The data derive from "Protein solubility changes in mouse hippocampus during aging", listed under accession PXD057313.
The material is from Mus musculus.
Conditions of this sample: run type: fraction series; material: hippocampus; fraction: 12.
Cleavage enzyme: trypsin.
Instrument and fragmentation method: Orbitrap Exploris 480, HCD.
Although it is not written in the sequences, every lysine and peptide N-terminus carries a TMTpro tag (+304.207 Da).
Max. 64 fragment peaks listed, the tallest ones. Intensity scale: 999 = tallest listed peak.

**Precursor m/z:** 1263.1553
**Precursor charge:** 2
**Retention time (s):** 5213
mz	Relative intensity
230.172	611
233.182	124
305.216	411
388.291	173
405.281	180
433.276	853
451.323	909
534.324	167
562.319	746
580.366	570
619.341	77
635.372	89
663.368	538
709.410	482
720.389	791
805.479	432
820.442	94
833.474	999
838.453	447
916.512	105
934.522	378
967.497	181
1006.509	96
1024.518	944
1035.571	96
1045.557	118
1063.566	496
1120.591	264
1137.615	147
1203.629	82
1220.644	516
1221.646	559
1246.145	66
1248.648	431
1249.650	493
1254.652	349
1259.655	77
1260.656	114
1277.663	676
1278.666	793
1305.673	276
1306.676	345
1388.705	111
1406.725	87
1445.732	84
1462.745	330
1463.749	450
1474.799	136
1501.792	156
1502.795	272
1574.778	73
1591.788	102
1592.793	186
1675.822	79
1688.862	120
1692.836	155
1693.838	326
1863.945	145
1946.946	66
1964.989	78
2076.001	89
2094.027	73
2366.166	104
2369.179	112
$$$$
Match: QETGITEGQGPVGEEEEK [99%]
Modifications: only the fixed ones
Chemical formula: C94[13C]14H175N23[15N]4O41
Calculated monoisotopic mass: 2524.2790 Da
Precursor mass error: +6.8 ppm
Bonds covered: 16 of 17
Protein: Density-regulated protein (Denr, Q9CQJ6)
Interpreted peaks: 305.216 -> intact tag; 405.281 -> a1; 433.276 -> b1; 451.323 -> y1; 534.324 -> a2; 562.319 -> b2; 580.366 -> y2; 635.372 -> a3; 663.368 -> b3; 709.410 -> y3; 720.389 -> b4; 805.479 -> a5; 820.442 -> y4-18; 833.474 -> b5; 838.453 -> y4; 916.512 -> b6-18; 934.522 -> b6; 967.497 -> y5; 1006.509 -> y6-18; 1024.518 -> y6; 1035.571 -> a7; 1045.557 -> b7-18; 1063.566 -> b7; 1120.591 -> b8; 1220.644 -> y8; 1221.646 -> y8+i; 1248.648 -> b9; 1249.650 -> b9+i; 1254.652 -> p-17^2; 1259.655 -> y9-18; 1260.656 -> y9-18+i; 1277.663 -> y9; 1278.666 -> y9+i; 1305.673 -> b10; 1306.676 -> b10+i; 1388.705 -> y10-17; 1462.745 -> y11; 1463.749 -> y11+i; 1501.792 -> b12; 1502.795 -> b12+i; 1591.788 -> y12; 1592.793 -> y12+i; 1675.822 -> y13-17; 1692.836 -> y13; 2076.001 -> y17-17